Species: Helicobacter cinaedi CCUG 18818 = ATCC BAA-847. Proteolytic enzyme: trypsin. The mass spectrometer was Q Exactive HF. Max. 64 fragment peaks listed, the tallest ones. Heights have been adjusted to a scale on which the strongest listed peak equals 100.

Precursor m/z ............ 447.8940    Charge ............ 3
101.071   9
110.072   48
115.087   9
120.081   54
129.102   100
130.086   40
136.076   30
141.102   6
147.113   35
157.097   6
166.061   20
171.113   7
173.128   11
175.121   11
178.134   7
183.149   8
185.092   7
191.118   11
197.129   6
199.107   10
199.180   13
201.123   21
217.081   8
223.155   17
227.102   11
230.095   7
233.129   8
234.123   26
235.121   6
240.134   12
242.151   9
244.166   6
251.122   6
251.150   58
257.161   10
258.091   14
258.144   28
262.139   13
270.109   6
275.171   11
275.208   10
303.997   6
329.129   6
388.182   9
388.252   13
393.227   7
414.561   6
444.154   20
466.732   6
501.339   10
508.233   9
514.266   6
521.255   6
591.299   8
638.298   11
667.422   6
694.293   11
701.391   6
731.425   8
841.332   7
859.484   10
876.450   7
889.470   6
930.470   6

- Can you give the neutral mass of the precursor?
  1340.660 Da, i.e. (m/z − 1.00728) × 3.

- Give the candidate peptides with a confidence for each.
  1) LHPC[Carbamidomethyl]ADM[Oxidation]LLQK (prob. 99%)

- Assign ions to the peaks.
  101.071: imm(Q); 110.072: imm(H); 129.102: y1-H2O; 130.086: y1-NH3; 147.113: y1; 223.155: a2; 251.150: b2; 257.161: y2-H2O; 258.144: y2-NH3; 275.171: y2; 329.129: int. PC[Carbamidomethyl]A; 388.252: y3; 444.154: int. PC[Carbamidomethyl]AD; 501.339: y4; 508.233: b4; 694.293: b6; 841.332: b7; 930.470: y8-CH4SO

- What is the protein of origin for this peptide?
  Polyamine aminopropyltransferase (speE, A0AAI8MMQ6), residues 217 to 227.

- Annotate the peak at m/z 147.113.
  The identity of the m/z 147.113 peak is y1: the last residue (K), charge 1+.

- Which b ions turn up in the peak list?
  b2, b4, b6 and b7.